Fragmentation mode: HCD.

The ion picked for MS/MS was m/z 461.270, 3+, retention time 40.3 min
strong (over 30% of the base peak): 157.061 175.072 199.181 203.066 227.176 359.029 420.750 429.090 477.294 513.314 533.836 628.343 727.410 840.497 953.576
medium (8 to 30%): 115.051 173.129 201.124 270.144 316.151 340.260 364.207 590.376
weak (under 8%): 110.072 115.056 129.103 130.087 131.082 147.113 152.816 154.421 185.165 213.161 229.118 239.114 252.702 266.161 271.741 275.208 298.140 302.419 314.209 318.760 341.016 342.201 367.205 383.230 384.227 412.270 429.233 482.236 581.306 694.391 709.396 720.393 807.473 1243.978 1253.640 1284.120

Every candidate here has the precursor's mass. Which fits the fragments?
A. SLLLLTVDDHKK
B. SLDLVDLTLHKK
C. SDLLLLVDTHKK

C, SDLLLLVDTHKK.

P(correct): 90%
Annotated peaks: 199.181 [int LL-CO]; 727.410 [y(6)]; 840.497 [y(7)]; 227.176 [int LL]; 628.343 [y(5)]; 477.294 [y(8)²⁺]; 533.836 [y(9)²⁺]; 953.576 [y(8)]; 203.066 [b(2)]; 175.072 [a(2)]; 420.750 [y(7)²⁺]; 513.314 [y(4)]; 316.151 [b(3)]; 340.260 [int LLL]; 590.376 [y(10)²⁺]; 201.124 [int DL-CO]; 364.207 [y(6)²⁺]; 110.072 [H immonium]; 275.208 [y(2)]; 266.161 [int HK]; 412.270 [y(3)]; 482.236 [int DTHK]; 229.118 [int DL]; 185.165 [int LV-CO]; 130.087 [y(1)-NH3]; 239.114 [int TH]; 709.396 [y(6)-H2O]; 342.201 [int DLL]; 129.103 [y(1)-H2O]; 147.113 [y(1)]; 429.233 [b(4)]; 298.140 [b(3)-H2O]; 213.161 [int LV]